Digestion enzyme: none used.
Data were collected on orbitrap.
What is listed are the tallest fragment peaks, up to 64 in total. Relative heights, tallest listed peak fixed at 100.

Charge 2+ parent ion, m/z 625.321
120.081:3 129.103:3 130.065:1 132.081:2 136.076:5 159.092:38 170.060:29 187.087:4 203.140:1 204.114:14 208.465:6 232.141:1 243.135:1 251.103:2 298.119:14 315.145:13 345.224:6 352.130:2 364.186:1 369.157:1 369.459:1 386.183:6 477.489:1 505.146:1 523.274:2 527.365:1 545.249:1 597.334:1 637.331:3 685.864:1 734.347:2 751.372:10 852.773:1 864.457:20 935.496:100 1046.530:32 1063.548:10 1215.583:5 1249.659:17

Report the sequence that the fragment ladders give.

Precursor neutral mass is 1248.627 Da (m/z 625.321, charge state 2+).

In the y series, reading runs from the C-terminus and begins at water plus a proton (19.018):
y2 232.141: +213.123 = possibly G + R, or N + V (order not shown)
y3 345.224: +113.083 = L/I
y5 637.331: +292.107 = possibly E + Y (order not shown)
y6 751.372: +114.041 = N
y7 864.457: +113.085 = L/I
y8 935.496: +71.039 = A
y9 1063.548: +128.052 = Q
From the last y ion up to MH+: 186.09 = W

b series, read from the N-terminus, starting from a proton (1.007):
b2 315.145: +314.138 = possibly Q + W (order not shown)
b3 386.183: +71.038 = A

Putting the steps together: WQALN[292.107 Da]L[213.123 Da]. This is not a full sequence. L = Leu or Ile.

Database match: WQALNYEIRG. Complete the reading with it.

YE accounts for the 292.107 gap (calc. 292.106).
RG accounts for the 213.123 gap (calc. 213.123).
The peptide's calculated mass is 1248.625 Da.

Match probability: 0.99
Peak labels:
232.141: y_2
345.224: y_3
637.331: y_5
751.372: y_6
864.457: y_7
935.496: y_8
1063.548: y_9
315.145: b_2
386.183: b_3
734.347: y_6-NH3
1046.530: y_9-NH3
523.274: y_9-H2O^2
298.119: b_2-NH3
369.157: b_3-NH3
243.135: internal EI
136.076: immonium Y
159.092: immonium W